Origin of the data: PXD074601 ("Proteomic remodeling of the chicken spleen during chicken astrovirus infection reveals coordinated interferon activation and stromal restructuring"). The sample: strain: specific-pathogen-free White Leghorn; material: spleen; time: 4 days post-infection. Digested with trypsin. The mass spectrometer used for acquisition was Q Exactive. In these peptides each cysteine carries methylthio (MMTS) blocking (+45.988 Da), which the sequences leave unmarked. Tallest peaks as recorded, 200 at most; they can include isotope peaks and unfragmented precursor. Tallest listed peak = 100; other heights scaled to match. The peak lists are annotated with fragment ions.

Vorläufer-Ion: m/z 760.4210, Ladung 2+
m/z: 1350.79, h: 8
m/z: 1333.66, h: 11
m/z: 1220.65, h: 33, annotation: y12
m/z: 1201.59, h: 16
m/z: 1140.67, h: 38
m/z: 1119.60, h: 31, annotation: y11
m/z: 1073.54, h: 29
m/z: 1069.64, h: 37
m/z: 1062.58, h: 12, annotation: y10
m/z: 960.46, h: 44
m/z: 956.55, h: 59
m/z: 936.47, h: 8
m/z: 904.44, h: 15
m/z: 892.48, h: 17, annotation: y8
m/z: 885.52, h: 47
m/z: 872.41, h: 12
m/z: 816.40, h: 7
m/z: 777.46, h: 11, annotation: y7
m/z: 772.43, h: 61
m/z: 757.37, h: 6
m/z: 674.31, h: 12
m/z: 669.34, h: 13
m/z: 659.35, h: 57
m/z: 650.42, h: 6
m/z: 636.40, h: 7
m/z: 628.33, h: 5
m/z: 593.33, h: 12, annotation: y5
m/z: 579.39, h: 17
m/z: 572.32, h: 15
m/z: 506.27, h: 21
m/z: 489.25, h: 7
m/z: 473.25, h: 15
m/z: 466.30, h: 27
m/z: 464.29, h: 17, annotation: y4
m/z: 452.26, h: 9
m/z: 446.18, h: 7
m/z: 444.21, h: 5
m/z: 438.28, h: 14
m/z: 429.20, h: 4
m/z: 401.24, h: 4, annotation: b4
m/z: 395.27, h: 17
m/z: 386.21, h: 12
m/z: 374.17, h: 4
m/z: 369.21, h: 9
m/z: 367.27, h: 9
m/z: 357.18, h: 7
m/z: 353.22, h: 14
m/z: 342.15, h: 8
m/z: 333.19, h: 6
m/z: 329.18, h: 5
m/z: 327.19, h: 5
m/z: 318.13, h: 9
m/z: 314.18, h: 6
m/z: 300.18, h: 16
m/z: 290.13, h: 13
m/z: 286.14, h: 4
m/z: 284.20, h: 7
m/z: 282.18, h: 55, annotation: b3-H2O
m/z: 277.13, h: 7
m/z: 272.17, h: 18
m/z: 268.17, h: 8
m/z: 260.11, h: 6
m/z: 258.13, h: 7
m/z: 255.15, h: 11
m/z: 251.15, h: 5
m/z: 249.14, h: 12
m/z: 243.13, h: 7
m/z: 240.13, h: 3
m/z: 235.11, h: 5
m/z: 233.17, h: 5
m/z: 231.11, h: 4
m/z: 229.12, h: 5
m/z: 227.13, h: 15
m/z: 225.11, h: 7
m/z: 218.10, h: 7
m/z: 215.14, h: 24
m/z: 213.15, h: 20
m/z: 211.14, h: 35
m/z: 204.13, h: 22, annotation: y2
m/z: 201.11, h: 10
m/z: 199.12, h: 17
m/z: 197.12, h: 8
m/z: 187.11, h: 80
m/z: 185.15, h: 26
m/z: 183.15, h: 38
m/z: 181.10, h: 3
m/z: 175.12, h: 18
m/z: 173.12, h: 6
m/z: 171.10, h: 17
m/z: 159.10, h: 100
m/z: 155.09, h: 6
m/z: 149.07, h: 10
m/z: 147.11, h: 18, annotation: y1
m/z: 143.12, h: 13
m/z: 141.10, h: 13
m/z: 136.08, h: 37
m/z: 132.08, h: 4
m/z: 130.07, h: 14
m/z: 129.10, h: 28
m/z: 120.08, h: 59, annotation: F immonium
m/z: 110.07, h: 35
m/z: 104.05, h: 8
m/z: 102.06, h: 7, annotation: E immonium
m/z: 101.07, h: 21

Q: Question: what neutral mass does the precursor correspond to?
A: Using (m/z − 1.00728) × 2, the mass is 1518.827 Da.

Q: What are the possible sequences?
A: SVITGGLDALEFIGK [99%]
Another precursor seems to contribute: WMQLGSFYPFSR [z=2] - 175.12 = y1, 318.13 = b2, 446.18 = b3, 506.27 = y4, 669.34 = y5, 816.40 = y6, 960.46 = y8, 1073.54 = y9, 1201.59 = y10